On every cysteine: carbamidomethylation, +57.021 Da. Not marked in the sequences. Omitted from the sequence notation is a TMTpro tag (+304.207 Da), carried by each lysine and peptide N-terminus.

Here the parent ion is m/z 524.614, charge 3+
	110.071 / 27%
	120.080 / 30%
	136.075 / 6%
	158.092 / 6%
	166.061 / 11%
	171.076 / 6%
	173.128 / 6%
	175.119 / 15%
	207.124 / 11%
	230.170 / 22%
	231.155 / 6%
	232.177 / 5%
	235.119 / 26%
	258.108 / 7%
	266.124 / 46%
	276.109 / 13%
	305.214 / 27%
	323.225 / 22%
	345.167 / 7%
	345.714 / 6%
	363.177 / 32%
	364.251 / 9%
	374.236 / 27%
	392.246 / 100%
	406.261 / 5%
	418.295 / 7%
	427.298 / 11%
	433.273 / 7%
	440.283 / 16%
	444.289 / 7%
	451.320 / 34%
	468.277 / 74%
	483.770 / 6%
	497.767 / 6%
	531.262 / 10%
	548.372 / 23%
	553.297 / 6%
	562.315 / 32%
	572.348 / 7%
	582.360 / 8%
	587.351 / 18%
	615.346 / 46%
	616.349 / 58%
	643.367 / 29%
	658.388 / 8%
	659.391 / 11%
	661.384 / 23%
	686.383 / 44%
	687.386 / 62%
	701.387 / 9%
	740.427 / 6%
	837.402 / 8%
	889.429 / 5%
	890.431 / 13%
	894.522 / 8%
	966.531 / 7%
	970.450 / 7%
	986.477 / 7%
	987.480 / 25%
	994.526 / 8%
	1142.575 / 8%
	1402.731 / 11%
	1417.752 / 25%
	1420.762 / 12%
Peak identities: 158.092 -> y1-NH3; 175.119 -> y1; 305.214 -> tag ion; 364.251 -> a1; 392.246 -> b1; 531.262 -> y4; 740.427 -> b5; 889.429 -> y8; 986.477 -> y9
Matches: {"SPPPGMGLNQNR": 0.90}
Molecular formula: C60[13C]7H111N19[15N]2O20S; Calculated monoisotopic mass: 1570.8211 Da; Matched intensity: 15%; Cleavages seen: 6 of 11; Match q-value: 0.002; Protein: Splicing factor, proline- and glutamine-rich (Sfpq, Q8VIJ6)

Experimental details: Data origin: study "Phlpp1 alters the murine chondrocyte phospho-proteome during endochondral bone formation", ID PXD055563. The sample was obtained from Mus musculus. Sample conditions: material: chondrocytes; extract: total protein (unenriched); fraction: 03. Protein cleavage by trypsin. Instrument used: Orbitrap Fusion Lumos.